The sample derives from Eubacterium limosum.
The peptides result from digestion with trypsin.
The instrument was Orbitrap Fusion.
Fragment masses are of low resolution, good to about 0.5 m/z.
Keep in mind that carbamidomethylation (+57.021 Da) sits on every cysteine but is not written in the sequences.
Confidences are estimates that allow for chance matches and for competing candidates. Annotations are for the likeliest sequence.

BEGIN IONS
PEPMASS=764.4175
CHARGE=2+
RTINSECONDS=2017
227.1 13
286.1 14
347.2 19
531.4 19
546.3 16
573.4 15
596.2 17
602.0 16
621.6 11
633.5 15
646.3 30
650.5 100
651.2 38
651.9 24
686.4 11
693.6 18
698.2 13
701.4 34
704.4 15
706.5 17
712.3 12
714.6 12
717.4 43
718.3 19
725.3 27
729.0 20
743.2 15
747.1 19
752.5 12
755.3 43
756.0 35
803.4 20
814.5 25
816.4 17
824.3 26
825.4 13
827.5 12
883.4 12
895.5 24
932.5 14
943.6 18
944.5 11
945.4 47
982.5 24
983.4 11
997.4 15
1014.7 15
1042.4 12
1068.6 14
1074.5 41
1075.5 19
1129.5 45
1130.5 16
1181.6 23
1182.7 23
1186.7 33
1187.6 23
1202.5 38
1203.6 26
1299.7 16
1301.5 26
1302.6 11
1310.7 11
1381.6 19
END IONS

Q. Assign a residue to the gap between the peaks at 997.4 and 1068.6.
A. Peak-to-peak difference 71.2; matches alanine (A), residue mass 71.0.

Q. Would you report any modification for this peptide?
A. Modifications to report: none.

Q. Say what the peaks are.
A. 347.2: y(3) +AEK, 646.3: y(6) +DAL, 717.4: y(7) +A, 816.4: y(8) +V, 945.4: y(9) +E, 1074.5: y(10) +E, 1202.5: y(11) +Q, 602.0: y(11)(2+), 1301.5: y(12) +V, 651.2: y(12)(2+), 227.1: b(2) +IL, 712.3: b(6), 997.4: b(9) +VAD, 1068.6: b(10) +A, 1181.6: b(11) +L, 1381.6: b(13) +AE, 755.3: precursor-H2O(2+), 718.3: y(7) M+1, 1075.5: y(10) M+1, 1203.6: y(11) M+1, 1302.6: y(12) M+1

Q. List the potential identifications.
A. ILVQEEVADALAEK
Estimated confidence: 0.99
Next best: none

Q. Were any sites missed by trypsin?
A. No site was missed.

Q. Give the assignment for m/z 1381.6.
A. m/z 1381.6 = b(13); the first 13 residues (ILVQEEVADALAE), charge 1+.